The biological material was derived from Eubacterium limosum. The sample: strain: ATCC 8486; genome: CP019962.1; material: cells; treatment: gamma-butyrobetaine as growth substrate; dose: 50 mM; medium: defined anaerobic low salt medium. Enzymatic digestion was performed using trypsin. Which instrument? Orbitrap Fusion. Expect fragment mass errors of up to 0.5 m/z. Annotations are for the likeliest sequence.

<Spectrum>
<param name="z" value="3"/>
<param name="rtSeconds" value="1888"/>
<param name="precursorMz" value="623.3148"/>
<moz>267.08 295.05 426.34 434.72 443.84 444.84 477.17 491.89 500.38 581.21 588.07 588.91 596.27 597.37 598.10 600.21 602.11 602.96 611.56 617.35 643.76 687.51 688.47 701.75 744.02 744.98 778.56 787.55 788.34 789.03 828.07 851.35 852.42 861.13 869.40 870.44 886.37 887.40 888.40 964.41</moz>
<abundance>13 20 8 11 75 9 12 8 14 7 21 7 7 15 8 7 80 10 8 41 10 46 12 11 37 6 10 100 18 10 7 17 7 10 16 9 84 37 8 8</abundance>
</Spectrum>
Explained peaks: [(886.37, "y8"), (443.84, "y8++"), (500.38, "y9++ +I"), (600.21, "y11++ +SI"), (643.76, "y12++ +S"), (687.51, "y13++ +S"), (744.02, "y14++ +I"), (787.55, "y15++ +S"), (861.13, "y16++ +F"), (295.05, "b2 +M(ox)F"), (869.40, "b8"), (778.56, "y15-H2O++"), (477.17, "b4-H2O"), (851.35, "b8-H2O"), (426.34, "b8-H2O++"), (964.41, "b9-H2O"), (267.08, "a2 or y2-NH3"), (617.35, "precursor-H2O+++"), (852.42, "b8-H2O 13C"), (870.44, "b8 13C"), (887.40, "y8 13C")]
First choice: M(ox)FSISSSIIPVEYGGHK (99%)
Elemental formula: C84H130N20O26S | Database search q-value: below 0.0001 | Precursor neutral mass: 1866.923 Da | Stretches of unproven order: S7-I8, P10-K17